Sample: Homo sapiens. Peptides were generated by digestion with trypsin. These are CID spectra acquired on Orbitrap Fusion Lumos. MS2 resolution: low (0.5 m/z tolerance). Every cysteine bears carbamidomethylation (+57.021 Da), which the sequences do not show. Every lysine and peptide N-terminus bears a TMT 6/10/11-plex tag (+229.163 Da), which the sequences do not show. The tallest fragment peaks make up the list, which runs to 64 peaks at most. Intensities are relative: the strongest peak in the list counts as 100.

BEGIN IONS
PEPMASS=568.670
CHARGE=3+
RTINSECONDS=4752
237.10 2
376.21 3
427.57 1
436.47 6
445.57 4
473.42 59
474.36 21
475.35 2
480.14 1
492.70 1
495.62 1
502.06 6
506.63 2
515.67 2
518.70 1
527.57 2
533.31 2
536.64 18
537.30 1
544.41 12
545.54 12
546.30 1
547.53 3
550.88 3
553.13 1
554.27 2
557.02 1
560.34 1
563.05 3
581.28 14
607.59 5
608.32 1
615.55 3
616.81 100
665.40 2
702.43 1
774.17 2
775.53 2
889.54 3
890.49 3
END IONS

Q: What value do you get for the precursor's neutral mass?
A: From (m/z − 1.00728) × 3 we get 1702.988 Da.

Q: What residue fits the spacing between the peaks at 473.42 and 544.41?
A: The difference is 70.99, which corresponds to alanine (A), residue mass 71.04.

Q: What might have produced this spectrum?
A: QTLSTELSAAPK
Posterior probability: 99%

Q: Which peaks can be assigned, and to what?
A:
376.21 → y1
436.47 → b6-18^2
473.42 → y2
474.36 → y2 13C
502.06 → b7^2
536.64 → b8-18^2
544.41 → y3
581.28 → b9^2
607.59 → b10-18^2
615.55 → y4
616.81 → b10^2
889.54 → b6